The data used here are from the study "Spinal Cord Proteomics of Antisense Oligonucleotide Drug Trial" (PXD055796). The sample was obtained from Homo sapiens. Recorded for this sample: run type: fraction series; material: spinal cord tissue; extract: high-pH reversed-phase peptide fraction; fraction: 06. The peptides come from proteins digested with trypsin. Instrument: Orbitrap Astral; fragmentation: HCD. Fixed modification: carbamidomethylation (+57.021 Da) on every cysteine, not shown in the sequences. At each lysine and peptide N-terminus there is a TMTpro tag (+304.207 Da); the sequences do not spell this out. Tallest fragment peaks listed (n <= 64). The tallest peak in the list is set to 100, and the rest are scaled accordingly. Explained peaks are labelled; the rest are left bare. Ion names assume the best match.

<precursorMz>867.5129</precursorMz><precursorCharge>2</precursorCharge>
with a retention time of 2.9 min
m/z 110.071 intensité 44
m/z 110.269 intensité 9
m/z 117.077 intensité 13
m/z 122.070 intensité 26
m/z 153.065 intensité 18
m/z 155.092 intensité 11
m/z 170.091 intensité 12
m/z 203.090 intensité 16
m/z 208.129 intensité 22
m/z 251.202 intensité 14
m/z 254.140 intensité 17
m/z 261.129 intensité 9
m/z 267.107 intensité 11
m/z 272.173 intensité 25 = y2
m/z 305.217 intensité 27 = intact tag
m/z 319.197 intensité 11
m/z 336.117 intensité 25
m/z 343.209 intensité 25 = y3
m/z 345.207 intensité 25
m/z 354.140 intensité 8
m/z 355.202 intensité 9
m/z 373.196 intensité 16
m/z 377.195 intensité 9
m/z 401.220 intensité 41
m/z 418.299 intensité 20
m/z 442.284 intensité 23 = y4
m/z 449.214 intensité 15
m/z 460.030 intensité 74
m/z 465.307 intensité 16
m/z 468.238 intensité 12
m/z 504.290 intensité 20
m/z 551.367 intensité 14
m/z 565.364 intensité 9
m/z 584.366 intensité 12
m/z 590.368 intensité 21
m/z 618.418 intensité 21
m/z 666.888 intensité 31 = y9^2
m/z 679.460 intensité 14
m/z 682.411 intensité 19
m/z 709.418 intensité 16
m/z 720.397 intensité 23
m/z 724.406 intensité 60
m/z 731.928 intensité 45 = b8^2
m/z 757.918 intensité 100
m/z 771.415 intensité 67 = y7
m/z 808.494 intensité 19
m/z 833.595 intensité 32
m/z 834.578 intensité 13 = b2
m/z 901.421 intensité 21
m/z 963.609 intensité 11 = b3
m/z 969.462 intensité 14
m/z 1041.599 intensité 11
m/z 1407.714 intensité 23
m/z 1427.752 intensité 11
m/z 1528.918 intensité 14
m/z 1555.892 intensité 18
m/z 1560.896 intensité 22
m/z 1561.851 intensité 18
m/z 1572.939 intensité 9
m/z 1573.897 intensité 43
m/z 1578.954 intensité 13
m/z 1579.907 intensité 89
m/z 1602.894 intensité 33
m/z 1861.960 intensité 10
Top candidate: PKEPTMVAPR 0.99
Precursor error: -2.5 ppm; Intensity explained: 18%; Protein: Inverted formin-2 (INF2, Q27J81); Precursor neutral mass: 1733.011 Da; Residues whose order the peaks leave open: P4-M6, P9-R10